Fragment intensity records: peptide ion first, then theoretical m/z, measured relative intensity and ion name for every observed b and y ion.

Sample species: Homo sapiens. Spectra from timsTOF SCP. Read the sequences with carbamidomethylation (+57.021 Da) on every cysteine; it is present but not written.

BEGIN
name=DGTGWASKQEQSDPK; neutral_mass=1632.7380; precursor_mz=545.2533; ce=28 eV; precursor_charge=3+
m/z & intensity & Annotation \\
274.103 & 0.41 & b3 \\
331.125 & 0.26 & b4 \\
480.243 & 0.30 & y8^2 \\
517.204 & 0.17 & b5 \\
523.759 & 0.46 & y9^2 \\
559.278 & 0.55 & y10^2 \\
574.283 & 0.25 & y5 \\
588.241 & 0.30 & b6 \\
652.318 & 0.49 & y11^2 \\
680.828 & 1.00 & y12^2 \\
695.797 & 0.56 & b13^2 \\
703.326 & 0.26 & y6 \\
731.352 & 0.45 & y13^2 \\
803.368 & 0.18 & b8 \\
959.479 & 0.31 & y8 \\
END

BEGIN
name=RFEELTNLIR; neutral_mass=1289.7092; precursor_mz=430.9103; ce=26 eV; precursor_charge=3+
m/z & intensity & Annotation \\
281.635 & 0.82 & b4^2 \\
288.203 & 0.78 & y2 \\
304.177 & 0.35 & b2 \\
401.287 & 0.70 & y3 \\
433.219 & 0.46 & b3 \\
515.330 & 0.56 & y4 \\
562.262 & 1.00 & b4 \\
616.378 & 0.70 & y5 \\
675.346 & 0.54 & b5 \\
729.462 & 0.23 & y6 \\
776.394 & 0.43 & b6 \\
1003.521 & 0.65 & b8 \\
END

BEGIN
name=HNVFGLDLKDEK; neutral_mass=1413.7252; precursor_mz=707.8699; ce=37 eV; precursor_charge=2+
m/z & intensity & Annotation \\
252.109 & 1.00 & b2 \\
276.155 & 0.80 & y2 \\
351.178 & 0.26 & b3 \\
498.246 & 0.49 & b4 \\
632.361 & 0.70 & y5 \\
668.352 & 0.52 & b6 \\
783.378 & 0.66 & b7 \\
917.494 & 0.66 & y8 \\
1064.562 & 0.15 & y9 \\
END

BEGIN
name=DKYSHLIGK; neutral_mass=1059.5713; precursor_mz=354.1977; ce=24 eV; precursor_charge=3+
m/z & intensity & Annotation \\
317.218 & 0.55 & y3 \\
327.700 & 0.44 & y6^2 \\
409.232 & 1.00 & y7^2 \\
430.302 & 0.72 & y4 \\
567.361 & 0.36 & y5 \\
631.283 & 0.70 & b5 \\
654.393 & 0.44 & y6 \\
817.457 & 0.60 & y7 \\
END

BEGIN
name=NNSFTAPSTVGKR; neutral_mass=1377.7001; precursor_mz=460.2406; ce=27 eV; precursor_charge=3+
m/z & intensity & Annotation \\
316.125 & 0.97 & b3 \\
360.235 & 0.95 & y3 \\
372.722 & 0.07 & y7^2 \\
408.240 & 0.65 & y8^2 \\
458.764 & 0.75 & y9^2 \\
459.304 & 0.45 & y4 \\
532.298 & 0.68 & y10^2 \\
560.352 & 0.76 & y5 \\
575.814 & 0.90 & y11^2 \\
647.383 & 0.36 & y6 \\
744.436 & 1.00 & y7 \\
815.473 & 0.63 & y8 \\
916.521 & 0.56 & y9 \\
END

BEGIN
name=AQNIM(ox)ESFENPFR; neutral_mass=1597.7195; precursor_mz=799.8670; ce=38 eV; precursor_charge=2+
m/z & intensity & Annotation \\
314.146 & 0.84 & b3 \\
322.187 & 0.90 & y2 \\
419.240 & 0.54 & y3 \\
427.230 & 0.77 & b4 \\
533.283 & 0.53 & y4 \\
574.265 & 0.35 & b5 \\
662.326 & 1.00 & y5 \\
703.308 & 0.69 & b6 \\
790.340 & 0.27 & b7 \\
809.394 & 0.46 & y6 \\
896.426 & 0.57 & y7 \\
1025.469 & 0.16 & y8 \\
1066.451 & 0.48 & b9 \\
1172.504 & 0.71 & y9 \\
1399.631 & 0.41 & y11 \\
END

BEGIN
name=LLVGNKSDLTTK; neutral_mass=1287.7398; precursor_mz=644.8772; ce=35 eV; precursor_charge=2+
m/z & intensity & Annotation \\
227.175 & 0.44 & b2 \\
248.160 & 0.65 & y2 \\
326.244 & 0.50 & b3 \\
349.208 & 0.67 & y3 \\
383.265 & 0.65 & b4 \\
462.292 & 1.00 & y4 \\
497.308 & 0.36 & b5 \\
577.319 & 0.30 & y5 \\
625.403 & 0.41 & b6 \\
664.351 & 0.43 & y6 \\
712.435 & 0.36 & b7 \\
792.446 & 0.30 & y7 \\
827.462 & 0.63 & b8 \\
906.489 & 0.99 & y8 \\
940.546 & 0.44 & b9 \\
963.511 & 0.67 & y9 \\
1041.594 & 0.41 & b10 \\
1062.579 & 0.18 & y10 \\
1142.642 & 0.12 & b11 \\
END

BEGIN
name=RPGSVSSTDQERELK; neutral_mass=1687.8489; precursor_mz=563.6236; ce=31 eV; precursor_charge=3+
m/z & intensity & Annotation \\
260.197 & 0.44 & y2 \\
389.239 & 0.70 & y3 \\
398.215 & 0.72 & b4 \\
401.725 & 0.85 & y6^2 \\
459.238 & 0.53 & y7^2 \\
497.283 & 0.58 & b5 \\
545.341 & 1.00 & y4 \\
553.278 & 0.52 & y9^2 \\
584.315 & 0.85 & b6 \\
596.794 & 0.94 & y10^2 \\
650.816 & 0.58 & b12^2 \\
671.347 & 0.20 & b7 \\
674.383 & 0.53 & y5 \\
715.337 & 0.54 & b13^2 \\
771.879 & 0.56 & b14^2 \\
772.395 & 0.44 & b8 \\
802.442 & 0.54 & y6 \\
887.422 & 0.49 & b9 \\
917.469 & 0.56 & y7 \\
1018.516 & 0.35 & y8 \\
1144.523 & 0.51 & b11 \\
END

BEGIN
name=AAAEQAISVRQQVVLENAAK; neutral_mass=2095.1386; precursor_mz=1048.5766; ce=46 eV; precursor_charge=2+
m/z & intensity & Annotation \\
289.187 & 0.76 & y3 \\
343.161 & 1.00 & b4 \\
403.230 & 0.82 & y4 \\
471.220 & 0.50 & b5 \\
542.257 & 0.32 & b6 \\
645.357 & 0.65 & y6 \\
655.341 & 0.65 & b7 \\
744.425 & 0.81 & y7 \\
971.552 & 0.39 & y9 \\
END

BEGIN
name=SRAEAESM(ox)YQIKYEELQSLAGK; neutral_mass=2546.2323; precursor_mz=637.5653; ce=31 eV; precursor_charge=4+
m/z & intensity & Annotation \\
275.171 & 0.88 & y3 \\
388.255 & 0.82 & y4 \\
444.220 & 0.67 & b4 \\
475.287 & 0.51 & y5 \\
515.257 & 0.94 & b5 \\
585.248 & 0.31 & b10^2 \\
603.346 & 1.00 & y6 \\
644.300 & 0.30 & b6 \\
716.430 & 0.79 & y7 \\
731.332 & 0.35 & b7 \\
787.369 & 0.59 & b13^2 \\
835.443 & 0.88 & y14^2 \\
845.473 & 0.74 & y8 \\
878.367 & 0.36 & b8 \\
908.961 & 0.71 & y15^2 \\
916.412 & 0.79 & b15^2 \\
952.477 & 0.45 & y16^2 \\
1052.517 & 0.45 & y18^2 \\
1137.579 & 0.46 & y10 \\
END

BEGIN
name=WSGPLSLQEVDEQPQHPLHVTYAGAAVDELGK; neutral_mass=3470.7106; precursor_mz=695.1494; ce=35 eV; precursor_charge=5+
m/z & intensity & Annotation \\
204.134 & 0.26 & y2 \\
274.119 & 0.06 & b2 \\
317.218 & 0.36 & y3 \\
330.682 & 0.08 & y6^2 \\
331.140 & 0.14 & b3 \\
366.200 & 0.39 & y7^2 \\
446.261 & 0.22 & y4 \\
541.277 & 0.15 & b5 \\
561.288 & 1.00 & y5 \\
628.309 & 0.24 & b6 \\
660.356 & 0.30 & y6 \\
731.393 & 0.20 & y7 \\
741.393 & 0.27 & b7 \\
802.430 & 0.21 & y8 \\
820.936 & 0.31 & y16^2 \\
859.452 & 0.36 & y9 \\
869.452 & 0.32 & b8 \\
916.434 & 0.19 & b16^2 \\
930.489 & 0.34 & y10 \\
1002.021 & 0.37 & y19^2 \\
1093.552 & 0.12 & y11 \\
1194.600 & 0.03 & y12 \\
1237.619 & 0.50 & y23^2 \\
END